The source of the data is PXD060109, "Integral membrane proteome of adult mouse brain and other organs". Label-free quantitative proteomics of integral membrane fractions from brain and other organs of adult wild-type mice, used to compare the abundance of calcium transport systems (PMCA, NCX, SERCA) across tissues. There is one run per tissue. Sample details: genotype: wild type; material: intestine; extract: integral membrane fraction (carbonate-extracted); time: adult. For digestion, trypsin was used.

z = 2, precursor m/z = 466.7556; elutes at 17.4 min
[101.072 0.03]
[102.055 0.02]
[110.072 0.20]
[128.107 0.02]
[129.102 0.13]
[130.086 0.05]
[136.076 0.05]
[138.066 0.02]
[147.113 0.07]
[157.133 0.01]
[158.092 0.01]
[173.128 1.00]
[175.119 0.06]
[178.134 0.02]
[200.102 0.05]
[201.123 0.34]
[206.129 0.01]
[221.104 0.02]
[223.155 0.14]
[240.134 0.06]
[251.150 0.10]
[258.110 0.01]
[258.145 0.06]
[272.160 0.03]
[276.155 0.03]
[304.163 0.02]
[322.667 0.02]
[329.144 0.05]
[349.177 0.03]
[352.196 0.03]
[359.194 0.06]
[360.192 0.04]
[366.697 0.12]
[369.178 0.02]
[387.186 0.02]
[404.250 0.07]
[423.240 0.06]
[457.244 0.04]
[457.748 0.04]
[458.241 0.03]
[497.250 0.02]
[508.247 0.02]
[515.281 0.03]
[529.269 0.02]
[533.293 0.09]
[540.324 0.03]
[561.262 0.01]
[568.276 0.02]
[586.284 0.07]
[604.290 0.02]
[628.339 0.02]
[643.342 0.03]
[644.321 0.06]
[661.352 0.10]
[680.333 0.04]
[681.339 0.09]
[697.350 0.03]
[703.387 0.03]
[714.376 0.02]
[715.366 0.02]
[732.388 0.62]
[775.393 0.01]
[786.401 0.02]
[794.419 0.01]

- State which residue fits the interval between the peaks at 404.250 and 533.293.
  A residue mass of 129.043, that of glutamate (E), matches the observed gap of 129.043.

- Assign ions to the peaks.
  101.07 -> immonium Q; 102.06 -> immonium E; 129.10 -> y1-H2O; 130.09 -> y1-NH3; 147.11 -> y1; 173.13 -> a2; 200.10 -> int AQ; 201.12 -> b2; 258.11 -> int QE; 258.15 -> y2-H2O; 272.16 -> b3; 276.16 -> y2; 322.67 -> y5-NH3++; 329.14 -> int AQE; 366.70 -> y6++; 369.18 -> int EKE-H2O; 387.19 -> int EKE; 404.25 -> y3; 423.24 -> y7++; 457.24 -> int AQEK; 457.75 -> prec-H2O++; 458.24 -> prec-NH3++; 515.28 -> y4-H2O; 533.29 -> y4; 643.34 -> y5-H2O; 644.32 -> y5-NH3; 661.35 -> y5; 714.38 -> y6-H2O; 715.37 -> y6-NH3; 732.39 -> y6; 786.40 -> b7

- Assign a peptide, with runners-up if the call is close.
  SLAQEKEK
Estimated confidence: 99%